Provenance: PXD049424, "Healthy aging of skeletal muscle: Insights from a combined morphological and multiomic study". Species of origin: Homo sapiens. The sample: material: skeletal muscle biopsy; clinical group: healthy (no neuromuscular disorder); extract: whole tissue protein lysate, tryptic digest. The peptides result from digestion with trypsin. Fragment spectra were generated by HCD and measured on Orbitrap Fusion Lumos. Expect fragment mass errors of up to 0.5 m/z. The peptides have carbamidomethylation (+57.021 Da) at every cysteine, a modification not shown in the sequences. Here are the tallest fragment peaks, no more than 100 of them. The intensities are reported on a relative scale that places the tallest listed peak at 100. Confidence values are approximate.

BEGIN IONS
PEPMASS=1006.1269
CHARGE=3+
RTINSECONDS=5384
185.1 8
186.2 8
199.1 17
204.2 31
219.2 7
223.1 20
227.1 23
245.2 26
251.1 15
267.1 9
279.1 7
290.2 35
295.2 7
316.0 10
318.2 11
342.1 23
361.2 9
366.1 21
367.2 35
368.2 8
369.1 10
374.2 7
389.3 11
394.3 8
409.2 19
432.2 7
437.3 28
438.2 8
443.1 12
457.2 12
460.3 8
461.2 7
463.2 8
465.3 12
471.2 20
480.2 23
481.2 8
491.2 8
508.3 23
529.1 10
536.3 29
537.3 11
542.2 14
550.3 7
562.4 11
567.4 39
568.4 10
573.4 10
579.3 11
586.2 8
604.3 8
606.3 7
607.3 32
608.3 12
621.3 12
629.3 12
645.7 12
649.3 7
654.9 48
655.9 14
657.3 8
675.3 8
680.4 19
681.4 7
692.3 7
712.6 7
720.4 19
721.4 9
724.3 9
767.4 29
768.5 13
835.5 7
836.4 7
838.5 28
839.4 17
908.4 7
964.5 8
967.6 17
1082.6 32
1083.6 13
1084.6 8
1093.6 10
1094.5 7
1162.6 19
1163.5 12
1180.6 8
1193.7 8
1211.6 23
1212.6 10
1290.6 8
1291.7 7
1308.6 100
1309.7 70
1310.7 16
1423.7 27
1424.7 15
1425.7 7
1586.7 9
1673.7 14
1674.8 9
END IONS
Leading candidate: AAFFVALDEESYSYDPEDEASLSLYGK (confidence 0.99)
Modified residues: none
Theoretical neutral mass: 3015.3549 Da
Intensity explained: 62%
Cleavages seen: 23 of 26
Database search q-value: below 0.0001
Protein match: Carnitine O-palmitoyltransferase 1, muscle isoform (CPT1B, Q92523)
Residues: 415-441
Protein's organism: Homo sapiens
Neutral mass: 3015.359 Da
Order taken from the database: A1-F3, G26-K27
Matched peaks:
186.2 → y_2-18
204.2 → y_2
219.2 → b_4^2+
290.2 → b_3
367.2 → y_3
368.2 → y_3 M+1
437.3 → b_4
438.2 → b_4 M+1
463.2 → y_4-17
480.2 → y_4
481.2 → y_4 M+1
536.3 → b_5
537.3 → b_5 M+1
550.3 → y_5-17
567.4 → y_5
568.4 → y_5 M+1
606.3 → y_11^2+
607.3 → b_6
608.3 → b_6 M+1
654.9 → y_12^2+
680.4 → y_6
681.4 → y_6 M+1
712.6 → y_13^2+
720.4 → b_7
721.4 → b_7 M+1
767.4 → y_7
768.5 → y_7 M+1
835.5 → b_8
838.5 → y_8
839.4 → y_8 M+1
964.5 → b_9
967.6 → y_9
1082.6 → y_10
1083.6 → y_10 M+1
1093.6 → b_10
1094.5 → b_10 M+1
1162.6 → b_11-18
1163.5 → b_11-18 M+1
1180.6 → b_11
1211.6 → y_11
1212.6 → y_11 M+1
1290.6 → y_23^2+ or y_12-18
1308.6 → y_12
1309.7 → y_12 M+1
1423.7 → y_13
1424.7 → y_13 M+1
1586.7 → y_14
1673.7 → y_15
1674.8 → y_15 M+1